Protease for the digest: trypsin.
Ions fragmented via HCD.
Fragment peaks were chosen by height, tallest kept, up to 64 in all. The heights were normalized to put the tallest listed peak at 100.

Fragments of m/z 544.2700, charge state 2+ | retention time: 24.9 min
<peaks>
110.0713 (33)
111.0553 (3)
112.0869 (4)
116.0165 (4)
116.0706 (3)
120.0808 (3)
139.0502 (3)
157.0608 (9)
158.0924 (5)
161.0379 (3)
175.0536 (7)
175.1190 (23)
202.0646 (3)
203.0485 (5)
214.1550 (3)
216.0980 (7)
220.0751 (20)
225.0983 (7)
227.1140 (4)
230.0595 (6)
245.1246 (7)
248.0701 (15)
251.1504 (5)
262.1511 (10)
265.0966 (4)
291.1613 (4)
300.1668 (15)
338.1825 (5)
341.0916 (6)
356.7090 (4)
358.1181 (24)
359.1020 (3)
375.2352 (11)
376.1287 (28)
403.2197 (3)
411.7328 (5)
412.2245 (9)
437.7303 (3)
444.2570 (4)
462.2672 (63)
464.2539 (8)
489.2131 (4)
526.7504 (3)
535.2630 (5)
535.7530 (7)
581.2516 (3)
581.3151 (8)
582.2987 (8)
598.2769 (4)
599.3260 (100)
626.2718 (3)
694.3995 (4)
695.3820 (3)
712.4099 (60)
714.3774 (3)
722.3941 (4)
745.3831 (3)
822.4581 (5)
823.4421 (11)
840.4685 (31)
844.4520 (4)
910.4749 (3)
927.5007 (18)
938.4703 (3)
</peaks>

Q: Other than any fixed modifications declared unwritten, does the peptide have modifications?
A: Yes. What should be reported: carbamidomethylation on C1.

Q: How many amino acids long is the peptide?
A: It has 9 residues.

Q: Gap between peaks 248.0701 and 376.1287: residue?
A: Observed 128.0586, residue mass 128.0586, matched to glutamine (Q).

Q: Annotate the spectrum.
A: 175.1190: y_1 +R; 262.1511: y_2 +S; 375.2352: y_3 +L; 462.2672: y_4 +S; 599.3260: y_5 +H; 300.1668: y_5^2; 712.4099: y_6 +L; 356.7090: y_6^2; 840.4685: y_7 +Q; 927.5007: y_8 +S; 464.2539: y_8^2; 248.0701: b_2 +C[Carbamidomethyl]S; 376.1287: b_3 +Q; 489.2131: b_4 +L; 626.2718: b_5 +H; 158.0924: y_1-NH3; 245.1246: y_2-NH3; 444.2570: y_4-H2O; 581.3151: y_5-H2O; 582.2987: y_5-NH3; 291.1613: y_5-H2O^2; 694.3995: y_6-H2O; 695.3820: y_6-NH3; 822.4581: y_7-H2O; 823.4421: y_7-NH3; 411.7328: y_7-H2O^2; 412.2245: y_7-NH3^2; 910.4749: y_8-NH3; 230.0595: b_2-H2O; 358.1181: b_3-H2O; 359.1020: b_3-NH3; 220.0751: a_2; 598.2769: a_5; 535.2630: p-H2O^2; 535.7530: p-NH3^2; 216.0980: int. SQ; 225.0983: int. HS; 251.1504: int. LH; 338.1825: int. LHS; 110.0713: imm. H; 112.0869: imm. R-NH3

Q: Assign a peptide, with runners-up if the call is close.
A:
1. C[Carbamidomethyl]SQLHSLSR	99%